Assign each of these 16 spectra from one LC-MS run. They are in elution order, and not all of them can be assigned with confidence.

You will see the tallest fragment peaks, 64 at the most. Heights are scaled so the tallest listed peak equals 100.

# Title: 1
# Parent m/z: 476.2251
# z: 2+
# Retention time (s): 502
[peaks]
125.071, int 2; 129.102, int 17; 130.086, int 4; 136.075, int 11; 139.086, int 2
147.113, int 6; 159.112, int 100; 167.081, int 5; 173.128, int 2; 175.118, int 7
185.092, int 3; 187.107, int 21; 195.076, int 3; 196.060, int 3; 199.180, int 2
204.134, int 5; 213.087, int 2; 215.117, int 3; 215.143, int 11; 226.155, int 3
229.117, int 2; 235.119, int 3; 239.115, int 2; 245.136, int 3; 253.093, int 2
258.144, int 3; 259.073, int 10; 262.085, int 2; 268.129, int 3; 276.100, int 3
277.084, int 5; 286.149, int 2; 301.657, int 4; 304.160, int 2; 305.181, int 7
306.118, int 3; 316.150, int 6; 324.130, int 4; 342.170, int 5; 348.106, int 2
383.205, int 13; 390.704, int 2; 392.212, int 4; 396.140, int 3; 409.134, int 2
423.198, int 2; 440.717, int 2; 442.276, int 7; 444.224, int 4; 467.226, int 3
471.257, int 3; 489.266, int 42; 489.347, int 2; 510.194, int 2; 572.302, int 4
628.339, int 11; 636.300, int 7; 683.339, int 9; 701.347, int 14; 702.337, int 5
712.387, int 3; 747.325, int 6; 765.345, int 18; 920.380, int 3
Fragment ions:
147.113 → y1
204.134 → y2
305.181 → y3
392.212 → y4
489.266 → y5
245.136 → y5²⁺
636.300 → y6
765.345 → y7
187.107 → b2
316.150 → b3
129.102 → y1-H2O
130.086 → y1-NH3
471.257 → y5-H2O
572.302 → y6-CH4SO
701.347 → y7-CH4SO
747.325 → y7-H2O
159.112 → a2
444.224 → precursor-CH4SO²⁺
167.081 → PS-H2O internal
185.092 → PS internal
229.117 → VE internal
259.073 → EM[+15.9949]-H2O internal
277.084 → EM[+15.9949] internal
Leading candidate: SVEM[+15.9949]PSTGK, near certain, 99%
Modified residues: oxidation on M4
Share of listed intensity explained: 65%
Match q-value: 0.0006

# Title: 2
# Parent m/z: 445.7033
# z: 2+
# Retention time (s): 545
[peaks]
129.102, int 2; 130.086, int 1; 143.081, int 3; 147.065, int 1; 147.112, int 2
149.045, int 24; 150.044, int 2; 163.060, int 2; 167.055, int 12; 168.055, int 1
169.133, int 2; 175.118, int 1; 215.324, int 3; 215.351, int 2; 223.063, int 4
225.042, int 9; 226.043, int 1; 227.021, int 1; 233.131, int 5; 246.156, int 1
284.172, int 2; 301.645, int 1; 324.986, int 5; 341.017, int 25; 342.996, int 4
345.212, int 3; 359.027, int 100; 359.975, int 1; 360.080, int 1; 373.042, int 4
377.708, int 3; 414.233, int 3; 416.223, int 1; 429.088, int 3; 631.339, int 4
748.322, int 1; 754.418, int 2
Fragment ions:
147.112 → y1
284.172 → y2
748.322 → y6
143.081 → b2
129.102 → y1-H2O
130.086 → y1-NH3
Leading candidate: AADSFDHK, toss-up, 40%

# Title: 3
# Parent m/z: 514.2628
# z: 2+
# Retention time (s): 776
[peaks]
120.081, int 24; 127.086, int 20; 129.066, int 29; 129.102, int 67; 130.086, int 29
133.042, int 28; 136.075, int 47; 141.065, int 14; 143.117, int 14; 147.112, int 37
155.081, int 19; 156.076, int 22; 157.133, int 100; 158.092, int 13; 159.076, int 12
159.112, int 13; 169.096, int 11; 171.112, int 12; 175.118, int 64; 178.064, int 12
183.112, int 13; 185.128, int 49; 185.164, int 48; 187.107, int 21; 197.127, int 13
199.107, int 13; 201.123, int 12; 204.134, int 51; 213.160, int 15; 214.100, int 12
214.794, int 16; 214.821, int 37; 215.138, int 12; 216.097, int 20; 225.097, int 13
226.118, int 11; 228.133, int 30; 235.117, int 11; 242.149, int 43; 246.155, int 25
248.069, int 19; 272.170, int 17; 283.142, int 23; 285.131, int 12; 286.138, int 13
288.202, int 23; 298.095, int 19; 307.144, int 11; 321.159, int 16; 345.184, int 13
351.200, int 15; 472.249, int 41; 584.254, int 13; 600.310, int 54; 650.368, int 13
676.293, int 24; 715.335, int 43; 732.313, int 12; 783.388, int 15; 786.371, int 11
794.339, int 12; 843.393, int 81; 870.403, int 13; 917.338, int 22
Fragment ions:
175.118 → y1
246.155 → y2
472.249 → y4
600.310 → y6
715.335 → y7
786.371 → y8
843.393 → y9
185.128 → b2
242.149 → b3
158.092 → y1-NH3
157.133 → a2
226.118 → GAP internal
Leading candidate: ALGADGAPEAR, near certain, 99%
Modified residues: none
Share of listed intensity explained: 34%
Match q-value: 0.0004

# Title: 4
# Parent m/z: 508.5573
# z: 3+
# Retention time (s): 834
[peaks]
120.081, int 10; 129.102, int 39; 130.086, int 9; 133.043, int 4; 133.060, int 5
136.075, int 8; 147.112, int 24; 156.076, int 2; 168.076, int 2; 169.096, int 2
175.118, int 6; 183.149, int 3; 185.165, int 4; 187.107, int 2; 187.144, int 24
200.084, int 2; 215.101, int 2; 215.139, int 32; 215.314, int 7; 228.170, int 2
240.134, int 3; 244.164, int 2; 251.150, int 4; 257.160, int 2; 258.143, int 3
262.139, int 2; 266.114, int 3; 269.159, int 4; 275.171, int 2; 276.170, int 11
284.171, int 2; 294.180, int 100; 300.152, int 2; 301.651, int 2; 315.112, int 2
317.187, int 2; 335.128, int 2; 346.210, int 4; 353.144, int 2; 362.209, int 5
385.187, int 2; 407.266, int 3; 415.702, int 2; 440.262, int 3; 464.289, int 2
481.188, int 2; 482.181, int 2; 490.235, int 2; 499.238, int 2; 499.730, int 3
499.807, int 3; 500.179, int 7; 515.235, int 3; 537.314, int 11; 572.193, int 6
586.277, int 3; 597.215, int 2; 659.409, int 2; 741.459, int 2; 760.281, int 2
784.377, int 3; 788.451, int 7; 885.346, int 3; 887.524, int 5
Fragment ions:
175.118 → y1
440.262 → y4
537.314 → y5
269.159 → y5²⁺
784.377 → y7
315.112 → b3
572.193 → b5
133.043 → a1
Leading candidate: C[+57.0215]GPPC[+57.0215]PASC[+57.0215]PPPAR, likely, 75%

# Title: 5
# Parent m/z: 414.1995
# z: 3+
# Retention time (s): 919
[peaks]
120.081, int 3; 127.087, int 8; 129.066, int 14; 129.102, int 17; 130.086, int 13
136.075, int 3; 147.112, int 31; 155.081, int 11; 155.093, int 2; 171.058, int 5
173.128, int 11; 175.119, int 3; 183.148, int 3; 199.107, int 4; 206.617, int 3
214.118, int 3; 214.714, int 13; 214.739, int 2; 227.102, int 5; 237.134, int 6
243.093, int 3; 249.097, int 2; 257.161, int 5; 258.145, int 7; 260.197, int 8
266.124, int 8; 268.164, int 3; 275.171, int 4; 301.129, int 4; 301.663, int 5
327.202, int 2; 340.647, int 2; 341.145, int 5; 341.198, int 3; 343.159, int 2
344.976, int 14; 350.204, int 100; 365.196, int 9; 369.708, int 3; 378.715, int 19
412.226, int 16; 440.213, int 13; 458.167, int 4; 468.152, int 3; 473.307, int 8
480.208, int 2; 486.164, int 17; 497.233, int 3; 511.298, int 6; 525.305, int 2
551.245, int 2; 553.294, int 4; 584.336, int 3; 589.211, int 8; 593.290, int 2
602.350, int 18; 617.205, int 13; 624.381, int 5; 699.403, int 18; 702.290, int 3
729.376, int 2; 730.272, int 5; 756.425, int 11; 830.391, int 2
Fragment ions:
147.112 → y1
275.171 → y2
412.226 → y3
206.617 → y3²⁺
511.298 → y4
624.381 → y5
486.164 → b5
617.205 → b6
129.102 → y1-H2O
130.086 → y1-NH3
257.161 → y2-H2O
258.145 → y2-NH3
468.152 → b5-H2O
458.167 → a5
589.211 → a6
Leading candidate: M[+15.9949]PDGS[-18.0106]MLVHQK, toss-up, 40%; else M[+15.9949]PD[-18.0106]GSMLVHQK, toss-up, 40%; else MPD[-18.0106]GSM[+15.9949]LVHQK, long shot, 5%

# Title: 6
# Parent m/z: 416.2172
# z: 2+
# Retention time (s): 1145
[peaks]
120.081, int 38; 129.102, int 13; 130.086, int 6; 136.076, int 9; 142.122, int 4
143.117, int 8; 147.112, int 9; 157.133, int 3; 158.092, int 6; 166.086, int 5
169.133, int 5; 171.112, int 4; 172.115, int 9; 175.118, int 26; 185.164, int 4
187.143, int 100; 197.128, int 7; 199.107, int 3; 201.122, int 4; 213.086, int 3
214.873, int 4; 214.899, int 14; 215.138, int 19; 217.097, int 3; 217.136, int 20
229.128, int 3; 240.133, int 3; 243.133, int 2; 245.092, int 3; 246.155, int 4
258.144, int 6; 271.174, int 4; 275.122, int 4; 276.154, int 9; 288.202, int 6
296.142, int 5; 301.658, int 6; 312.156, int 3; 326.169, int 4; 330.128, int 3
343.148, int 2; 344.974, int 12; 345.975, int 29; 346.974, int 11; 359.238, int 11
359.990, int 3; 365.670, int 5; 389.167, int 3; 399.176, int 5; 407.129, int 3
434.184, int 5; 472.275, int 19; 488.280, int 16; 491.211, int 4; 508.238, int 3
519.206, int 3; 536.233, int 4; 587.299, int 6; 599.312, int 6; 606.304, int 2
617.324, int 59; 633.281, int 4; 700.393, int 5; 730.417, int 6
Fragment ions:
147.112 → y1
276.154 → y2
472.275 → y4
587.299 → y5
129.102 → y1-H2O
130.086 → y1-NH3
258.144 → y2-H2O
217.136 → a2
Leading candidate: MLDPVEK, very likely, 90%
Modified residues: none
Share of listed intensity explained: 15%
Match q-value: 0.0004

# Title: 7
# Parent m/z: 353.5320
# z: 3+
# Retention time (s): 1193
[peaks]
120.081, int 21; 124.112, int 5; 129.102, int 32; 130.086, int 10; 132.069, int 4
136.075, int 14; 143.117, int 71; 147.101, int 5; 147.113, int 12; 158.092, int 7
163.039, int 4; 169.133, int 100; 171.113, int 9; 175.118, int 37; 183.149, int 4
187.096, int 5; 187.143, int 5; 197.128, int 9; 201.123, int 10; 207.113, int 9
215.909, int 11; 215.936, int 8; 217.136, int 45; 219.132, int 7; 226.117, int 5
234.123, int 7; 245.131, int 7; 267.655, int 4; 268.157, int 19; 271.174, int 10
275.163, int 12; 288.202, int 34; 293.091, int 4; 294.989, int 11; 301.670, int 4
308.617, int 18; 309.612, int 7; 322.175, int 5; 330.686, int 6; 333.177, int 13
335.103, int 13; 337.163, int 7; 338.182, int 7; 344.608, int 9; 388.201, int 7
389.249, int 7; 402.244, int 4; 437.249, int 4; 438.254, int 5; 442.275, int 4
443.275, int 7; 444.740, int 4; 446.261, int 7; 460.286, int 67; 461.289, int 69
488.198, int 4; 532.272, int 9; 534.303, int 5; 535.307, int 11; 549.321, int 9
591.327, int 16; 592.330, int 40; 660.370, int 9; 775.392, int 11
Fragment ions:
175.118 → y1
288.202 → y2
532.272 → y4
660.370 → y5
330.686 → y5²⁺
775.392 → y6
388.201 → y6²⁺
444.740 → y7²⁺
171.113 → b2
158.092 → y1-NH3
271.174 → y2-NH3
322.175 → y5-NH3²⁺
143.117 → a2
488.198 → DKED internal
Leading candidate: GIIDKEDLR, near certain, 99%
Modified residues: none
Share of listed intensity explained: 24%
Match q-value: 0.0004

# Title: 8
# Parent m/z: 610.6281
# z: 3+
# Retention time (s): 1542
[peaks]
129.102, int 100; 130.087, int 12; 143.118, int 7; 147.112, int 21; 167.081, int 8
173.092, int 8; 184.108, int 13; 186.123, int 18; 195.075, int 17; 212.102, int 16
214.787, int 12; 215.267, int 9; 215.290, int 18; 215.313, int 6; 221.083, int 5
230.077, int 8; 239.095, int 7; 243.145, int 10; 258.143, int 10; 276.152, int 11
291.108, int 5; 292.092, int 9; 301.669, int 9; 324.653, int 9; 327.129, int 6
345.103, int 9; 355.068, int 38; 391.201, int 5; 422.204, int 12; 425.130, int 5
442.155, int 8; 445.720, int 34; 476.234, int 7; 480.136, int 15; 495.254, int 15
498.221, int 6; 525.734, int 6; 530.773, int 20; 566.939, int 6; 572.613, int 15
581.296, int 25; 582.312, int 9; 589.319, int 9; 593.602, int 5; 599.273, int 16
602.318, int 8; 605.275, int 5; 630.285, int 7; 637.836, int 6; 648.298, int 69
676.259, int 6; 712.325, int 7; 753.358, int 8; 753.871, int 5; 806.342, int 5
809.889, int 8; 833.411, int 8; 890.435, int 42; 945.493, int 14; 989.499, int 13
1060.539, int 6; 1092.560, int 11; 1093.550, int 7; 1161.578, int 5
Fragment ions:
147.112 → y1
422.204 → y3
648.298 → y5
324.653 → y5²⁺
833.411 → y7
890.435 → y8
445.720 → y8²⁺
989.499 → y9
495.254 → y9²⁺
1060.539 → y10
530.773 → y10²⁺
1161.578 → y11
581.296 → y11²⁺
637.836 → y12²⁺
809.889 → y15²⁺
572.613 → y16³⁺
212.102 → b2
129.102 → y1-H2O
130.087 → y1-NH3
630.285 → y5-H2O
195.075 → b2-NH3
184.108 → a2
173.092 → TA internal
186.123 → GK internal
230.077 → ND internal
243.145 → GGK internal
327.129 → PND internal
345.103 → NDD internal
442.155 → PNDD internal
Leading candidate: NPNDDLTAVGGKPEGW[+31.9898]K, very likely, 85%
Modified residues: dioxidation on W16
Share of listed intensity explained: 63%

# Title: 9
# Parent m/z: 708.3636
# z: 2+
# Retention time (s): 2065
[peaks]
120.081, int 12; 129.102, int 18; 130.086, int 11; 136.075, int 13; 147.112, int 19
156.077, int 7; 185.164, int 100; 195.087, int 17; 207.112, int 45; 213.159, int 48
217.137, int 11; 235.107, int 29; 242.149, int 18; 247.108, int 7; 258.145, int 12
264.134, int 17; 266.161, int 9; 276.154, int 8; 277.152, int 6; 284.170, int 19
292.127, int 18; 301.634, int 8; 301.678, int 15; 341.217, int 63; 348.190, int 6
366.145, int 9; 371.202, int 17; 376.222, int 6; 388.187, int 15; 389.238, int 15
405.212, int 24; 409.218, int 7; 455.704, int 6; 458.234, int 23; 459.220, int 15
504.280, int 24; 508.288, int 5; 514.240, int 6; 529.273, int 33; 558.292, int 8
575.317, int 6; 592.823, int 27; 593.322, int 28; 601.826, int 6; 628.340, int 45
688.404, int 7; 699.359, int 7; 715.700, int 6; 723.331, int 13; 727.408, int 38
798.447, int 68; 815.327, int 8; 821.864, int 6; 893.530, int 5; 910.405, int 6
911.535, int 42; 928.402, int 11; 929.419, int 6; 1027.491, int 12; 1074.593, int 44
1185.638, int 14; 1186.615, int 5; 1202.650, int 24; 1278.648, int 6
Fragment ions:
147.112 → y1
276.154 → y2
389.238 → y3
1278.648 → y11
195.087 → b2
815.327 → b7
928.402 → b8
1027.491 → b9
514.240 → b9²⁺
129.102 → y1-H2O
130.086 → y1-NH3
258.145 → y2-H2O
1074.593 → y9-H2O
910.405 → b8-H2O
455.704 → b8-H2O²⁺
699.359 → precursor-H2O²⁺
120.081 → Imm-F
Leading candidate: HGEE[+57.0215]AFSIVLEK, long shot, 20%; else HGE[+57.0215]EAFSIVLEK, long shot, 20%

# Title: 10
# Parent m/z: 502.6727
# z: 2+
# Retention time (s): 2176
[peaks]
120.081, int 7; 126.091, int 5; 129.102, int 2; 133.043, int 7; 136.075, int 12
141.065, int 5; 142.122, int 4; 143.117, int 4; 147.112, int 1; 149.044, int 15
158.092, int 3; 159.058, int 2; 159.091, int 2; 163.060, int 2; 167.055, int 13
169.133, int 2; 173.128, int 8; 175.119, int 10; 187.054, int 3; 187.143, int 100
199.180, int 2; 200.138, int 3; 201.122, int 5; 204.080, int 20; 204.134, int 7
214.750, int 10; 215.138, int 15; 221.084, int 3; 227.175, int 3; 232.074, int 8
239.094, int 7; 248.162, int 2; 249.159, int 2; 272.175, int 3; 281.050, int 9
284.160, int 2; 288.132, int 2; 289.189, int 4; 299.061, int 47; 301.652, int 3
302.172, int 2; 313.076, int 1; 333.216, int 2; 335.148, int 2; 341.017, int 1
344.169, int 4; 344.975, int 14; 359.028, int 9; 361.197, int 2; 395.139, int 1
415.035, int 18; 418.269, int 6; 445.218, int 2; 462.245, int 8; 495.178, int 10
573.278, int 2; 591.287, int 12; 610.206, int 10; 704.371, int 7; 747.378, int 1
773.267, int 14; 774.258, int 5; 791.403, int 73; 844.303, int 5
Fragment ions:
175.119 → y1
335.148 → y2
495.178 → y3
610.206 → y4
773.267 → y5
844.303 → y6
232.074 → b2
395.139 → b3
158.092 → y1-NH3
133.043 → a1
204.080 → a2
136.075 → Imm-Y
Leading candidate: C[+57.0215]AYDC[+57.0215]C[+57.0215]R, very likely, 90%
Modified residues: carbamidomethylation on C1, carbamidomethylation on C5 and carbamidomethylation on C6
Share of listed intensity explained: 18%
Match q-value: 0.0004

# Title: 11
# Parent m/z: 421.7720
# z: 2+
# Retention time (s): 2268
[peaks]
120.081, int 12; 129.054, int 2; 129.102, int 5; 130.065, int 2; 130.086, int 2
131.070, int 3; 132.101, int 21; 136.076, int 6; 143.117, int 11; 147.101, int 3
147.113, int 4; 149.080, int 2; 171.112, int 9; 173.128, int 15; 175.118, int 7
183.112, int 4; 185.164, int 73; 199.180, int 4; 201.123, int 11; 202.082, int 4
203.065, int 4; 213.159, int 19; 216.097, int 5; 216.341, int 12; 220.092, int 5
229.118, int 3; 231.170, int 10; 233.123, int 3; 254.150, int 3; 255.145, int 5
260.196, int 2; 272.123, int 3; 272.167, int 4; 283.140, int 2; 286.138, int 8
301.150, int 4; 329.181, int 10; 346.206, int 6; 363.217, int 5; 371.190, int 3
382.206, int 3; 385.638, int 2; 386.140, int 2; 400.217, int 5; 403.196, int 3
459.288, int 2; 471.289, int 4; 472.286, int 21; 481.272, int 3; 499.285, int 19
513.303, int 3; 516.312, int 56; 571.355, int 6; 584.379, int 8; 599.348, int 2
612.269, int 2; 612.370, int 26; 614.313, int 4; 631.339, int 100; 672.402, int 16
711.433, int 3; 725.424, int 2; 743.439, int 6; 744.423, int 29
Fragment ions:
132.101 → y1
231.170 → y2
301.150 → b3
400.217 → b4
499.285 → b5
612.370 → b6
711.433 → b7
213.159 → y2-H2O
283.140 → b3-H2O
382.206 → b4-H2O
481.272 → b5-H2O
471.289 → a5
584.379 → a6
Leading candidate: KGDVVIVL, likely, 80%

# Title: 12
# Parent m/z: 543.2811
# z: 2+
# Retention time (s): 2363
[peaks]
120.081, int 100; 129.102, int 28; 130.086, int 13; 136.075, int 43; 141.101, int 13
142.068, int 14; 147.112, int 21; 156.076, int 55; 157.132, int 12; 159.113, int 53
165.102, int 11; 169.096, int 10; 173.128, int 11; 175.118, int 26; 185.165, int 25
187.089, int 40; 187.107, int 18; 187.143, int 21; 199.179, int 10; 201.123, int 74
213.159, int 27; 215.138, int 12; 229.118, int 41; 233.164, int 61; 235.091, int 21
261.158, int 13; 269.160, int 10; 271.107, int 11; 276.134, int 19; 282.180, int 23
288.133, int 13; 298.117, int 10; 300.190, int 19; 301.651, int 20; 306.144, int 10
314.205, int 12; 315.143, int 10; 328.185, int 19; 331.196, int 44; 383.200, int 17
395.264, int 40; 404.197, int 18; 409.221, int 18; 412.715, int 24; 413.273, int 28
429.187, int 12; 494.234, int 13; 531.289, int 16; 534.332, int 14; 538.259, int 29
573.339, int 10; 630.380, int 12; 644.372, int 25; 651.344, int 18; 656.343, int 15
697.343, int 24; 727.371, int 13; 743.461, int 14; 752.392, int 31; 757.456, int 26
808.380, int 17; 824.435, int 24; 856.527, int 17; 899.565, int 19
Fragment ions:
156.076 → y1
269.160 → y2
383.200 → y3
697.343 → y5
261.158 → b2
494.234 → y4-NH3
808.380 → y6-NH3
233.164 → a2
429.187 → WQN internal
120.081 → Imm-F
Leading candidate: IFQWQNIH, likely, 75%

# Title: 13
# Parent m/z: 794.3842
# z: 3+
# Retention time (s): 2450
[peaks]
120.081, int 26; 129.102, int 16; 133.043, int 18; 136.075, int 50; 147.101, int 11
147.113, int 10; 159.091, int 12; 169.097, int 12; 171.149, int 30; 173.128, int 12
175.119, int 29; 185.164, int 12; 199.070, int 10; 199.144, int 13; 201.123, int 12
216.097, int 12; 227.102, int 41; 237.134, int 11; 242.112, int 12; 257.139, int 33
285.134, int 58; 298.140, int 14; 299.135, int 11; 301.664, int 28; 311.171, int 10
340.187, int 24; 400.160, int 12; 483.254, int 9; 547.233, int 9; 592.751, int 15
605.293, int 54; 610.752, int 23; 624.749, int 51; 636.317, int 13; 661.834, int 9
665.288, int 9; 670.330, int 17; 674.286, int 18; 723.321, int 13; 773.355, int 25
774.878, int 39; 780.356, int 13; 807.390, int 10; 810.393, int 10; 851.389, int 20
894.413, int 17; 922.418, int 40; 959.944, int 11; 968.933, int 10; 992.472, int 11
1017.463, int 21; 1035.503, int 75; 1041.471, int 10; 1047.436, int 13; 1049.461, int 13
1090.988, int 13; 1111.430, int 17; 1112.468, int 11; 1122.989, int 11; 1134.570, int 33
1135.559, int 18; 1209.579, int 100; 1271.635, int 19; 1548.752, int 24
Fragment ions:
175.119 → y1
670.330 → y6
807.390 → y7
894.413 → y8
1209.579 → y11
605.293 → y11²⁺
661.834 → y12²⁺
1548.752 → y14
774.878 → y14²⁺
810.393 → y15²⁺
201.123 → b2
311.171 → b3-H2O
483.254 → b5-H2O
173.128 → a2
298.140 → APE internal
340.187 → PEI internal
120.081 → Imm-F
133.043 → Imm-C(cam)
136.075 → Imm-Y
Leading candidate: LSQTATC[+57.0215]APEIPAFSHGGFAYR, very likely, 90%
Modified residues: carbamidomethylation on C7
Share of listed intensity explained: 35%
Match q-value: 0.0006

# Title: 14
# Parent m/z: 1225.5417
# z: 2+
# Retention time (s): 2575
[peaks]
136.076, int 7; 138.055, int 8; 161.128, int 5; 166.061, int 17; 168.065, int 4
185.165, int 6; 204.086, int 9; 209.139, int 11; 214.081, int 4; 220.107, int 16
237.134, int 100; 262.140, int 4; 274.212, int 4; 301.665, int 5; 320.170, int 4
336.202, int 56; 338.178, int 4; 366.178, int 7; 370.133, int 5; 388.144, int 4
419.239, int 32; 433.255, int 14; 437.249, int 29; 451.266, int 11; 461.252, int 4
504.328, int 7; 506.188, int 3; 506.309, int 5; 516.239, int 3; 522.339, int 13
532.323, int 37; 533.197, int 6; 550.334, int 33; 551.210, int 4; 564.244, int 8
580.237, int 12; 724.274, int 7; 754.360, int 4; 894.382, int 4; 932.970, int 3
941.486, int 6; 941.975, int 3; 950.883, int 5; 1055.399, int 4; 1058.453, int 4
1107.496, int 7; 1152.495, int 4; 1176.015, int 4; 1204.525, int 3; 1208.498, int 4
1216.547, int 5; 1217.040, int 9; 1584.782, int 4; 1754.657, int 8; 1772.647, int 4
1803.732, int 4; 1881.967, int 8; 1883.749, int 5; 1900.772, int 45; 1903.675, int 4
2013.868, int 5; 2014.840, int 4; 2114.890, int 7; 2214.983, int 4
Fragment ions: none made
Leading candidate: unidentified

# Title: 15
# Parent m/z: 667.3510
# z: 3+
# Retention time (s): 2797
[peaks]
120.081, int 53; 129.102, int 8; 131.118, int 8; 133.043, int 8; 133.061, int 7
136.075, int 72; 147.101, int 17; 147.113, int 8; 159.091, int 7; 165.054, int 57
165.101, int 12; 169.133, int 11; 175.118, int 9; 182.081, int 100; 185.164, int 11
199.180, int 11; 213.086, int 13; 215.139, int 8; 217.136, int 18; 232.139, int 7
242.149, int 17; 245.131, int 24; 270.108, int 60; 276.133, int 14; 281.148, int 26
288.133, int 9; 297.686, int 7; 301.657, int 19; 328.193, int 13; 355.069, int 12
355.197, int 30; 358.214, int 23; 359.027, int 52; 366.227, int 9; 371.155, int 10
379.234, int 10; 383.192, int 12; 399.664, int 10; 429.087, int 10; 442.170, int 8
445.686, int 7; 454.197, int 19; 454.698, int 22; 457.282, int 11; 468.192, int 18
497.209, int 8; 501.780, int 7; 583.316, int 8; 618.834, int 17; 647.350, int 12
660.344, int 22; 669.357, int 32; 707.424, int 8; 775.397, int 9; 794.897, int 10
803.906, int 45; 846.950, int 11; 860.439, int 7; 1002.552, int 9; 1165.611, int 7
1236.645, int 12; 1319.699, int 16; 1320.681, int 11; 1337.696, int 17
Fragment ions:
182.081 → y1
281.148 → y2
245.131 → b2
358.214 → b3
457.282 → b4
707.424 → b6
1002.552 → b9
501.780 → b9²⁺
1165.611 → b10
583.316 → b10²⁺
1236.645 → b11
618.834 → b11²⁺
1337.696 → b12
669.357 → b12²⁺
775.397 → b14²⁺
803.906 → b15²⁺
860.439 → b16²⁺
1319.699 → b12-H2O
660.344 → b12-H2O²⁺
794.897 → b15-H2O²⁺
217.136 → a2
213.086 → PD internal
270.108 → PDG internal
371.155 → TPDG internal
383.192 → PDGL internal
136.075 → Imm-Y
Leading candidate: LMLVLHGTHYATPDGLVY, near certain, 99%
Modified residues: none
Share of listed intensity explained: 51%
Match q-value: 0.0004

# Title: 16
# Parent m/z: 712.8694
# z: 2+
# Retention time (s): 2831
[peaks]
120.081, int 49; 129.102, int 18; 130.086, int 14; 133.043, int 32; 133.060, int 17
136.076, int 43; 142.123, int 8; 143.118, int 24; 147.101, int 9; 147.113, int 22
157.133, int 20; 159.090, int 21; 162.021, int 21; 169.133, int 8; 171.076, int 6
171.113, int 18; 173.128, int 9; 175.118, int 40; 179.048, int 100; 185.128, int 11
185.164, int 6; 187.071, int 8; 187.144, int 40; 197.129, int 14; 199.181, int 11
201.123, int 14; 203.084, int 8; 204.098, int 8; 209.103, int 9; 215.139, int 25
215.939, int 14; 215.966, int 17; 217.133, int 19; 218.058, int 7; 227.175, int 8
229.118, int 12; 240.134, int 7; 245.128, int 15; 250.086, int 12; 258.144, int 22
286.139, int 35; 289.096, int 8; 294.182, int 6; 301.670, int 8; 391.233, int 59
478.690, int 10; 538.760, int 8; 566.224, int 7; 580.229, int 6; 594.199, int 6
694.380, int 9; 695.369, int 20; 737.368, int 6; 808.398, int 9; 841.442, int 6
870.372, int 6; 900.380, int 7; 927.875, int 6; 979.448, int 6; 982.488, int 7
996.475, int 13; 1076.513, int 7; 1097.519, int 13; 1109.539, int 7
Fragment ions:
147.113 → y1
294.182 → y2
391.233 → y3
982.488 → y8
1097.519 → y9
215.139 → b2
129.102 → y1-H2O
130.086 → y1-NH3
197.129 → b2-H2O
187.144 → a2
286.139 → IDG internal
120.081 → Imm-F
136.076 → Imm-Y
Leading candidate: LTIDGEEYIPFK, near certain, 99%
Modified residues: none
Share of listed intensity explained: 33%
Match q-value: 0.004

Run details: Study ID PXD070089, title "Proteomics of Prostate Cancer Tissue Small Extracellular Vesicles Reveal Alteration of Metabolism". Species sampled: Mus musculus. sEVs isolated by ultracentrifugation with an iodixanol cushion; urea lysis, reduction and alkylation, acetone precipitation, trypsin digestion, C18 desalting; label-free LC-MS/MS on a Q Exactive HF. Recorded for this sample: material: prostate tissue small extracellular vesicles; extract: ultracentrifugation with iodixanol density cushion. The protease here was trypsin. Spectra were acquired by HCD fragmentation; the instrument was Q Exactive HF.